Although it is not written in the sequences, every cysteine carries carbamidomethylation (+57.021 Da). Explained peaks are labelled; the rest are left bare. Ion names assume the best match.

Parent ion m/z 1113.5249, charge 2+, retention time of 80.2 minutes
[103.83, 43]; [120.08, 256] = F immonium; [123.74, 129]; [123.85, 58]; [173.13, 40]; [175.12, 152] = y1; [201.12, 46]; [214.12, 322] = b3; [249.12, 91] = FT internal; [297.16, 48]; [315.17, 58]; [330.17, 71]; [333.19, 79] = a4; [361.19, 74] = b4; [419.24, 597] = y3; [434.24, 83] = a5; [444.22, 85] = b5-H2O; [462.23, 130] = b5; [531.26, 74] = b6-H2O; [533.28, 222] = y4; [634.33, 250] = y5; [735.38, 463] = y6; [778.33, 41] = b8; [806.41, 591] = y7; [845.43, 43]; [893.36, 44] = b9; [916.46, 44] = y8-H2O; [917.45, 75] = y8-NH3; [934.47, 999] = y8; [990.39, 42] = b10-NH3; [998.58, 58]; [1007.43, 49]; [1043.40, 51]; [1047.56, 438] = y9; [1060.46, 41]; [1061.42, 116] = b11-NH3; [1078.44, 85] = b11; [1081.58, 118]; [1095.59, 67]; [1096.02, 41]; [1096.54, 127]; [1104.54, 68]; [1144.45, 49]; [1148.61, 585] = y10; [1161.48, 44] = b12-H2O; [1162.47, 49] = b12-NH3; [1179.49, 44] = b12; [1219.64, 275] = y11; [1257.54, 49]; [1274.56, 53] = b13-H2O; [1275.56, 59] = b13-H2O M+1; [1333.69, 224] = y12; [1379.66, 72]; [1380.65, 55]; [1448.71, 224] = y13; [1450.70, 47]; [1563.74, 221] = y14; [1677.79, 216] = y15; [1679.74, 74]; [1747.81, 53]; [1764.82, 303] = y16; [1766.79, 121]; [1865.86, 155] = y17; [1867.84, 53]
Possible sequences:
1) GGVFTSNDDNATIQATTNPFR | 99%
Modified residues: none
Molecular formula: C94H144N28O35
Calculated mass: 2225.0349 Da
Matched intensity: 82%
Bond coverage: 17 of 20
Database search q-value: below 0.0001
Observed mass: 2225.035 Da
Stretches of unproven order: G1-V3, P19-F20

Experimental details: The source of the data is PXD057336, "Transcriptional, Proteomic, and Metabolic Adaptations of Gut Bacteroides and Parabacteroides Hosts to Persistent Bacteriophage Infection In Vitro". Proteolysis was carried out with trypsin. Recorded with HCD fragmentation (instrument: Orbitrap Exploris 480).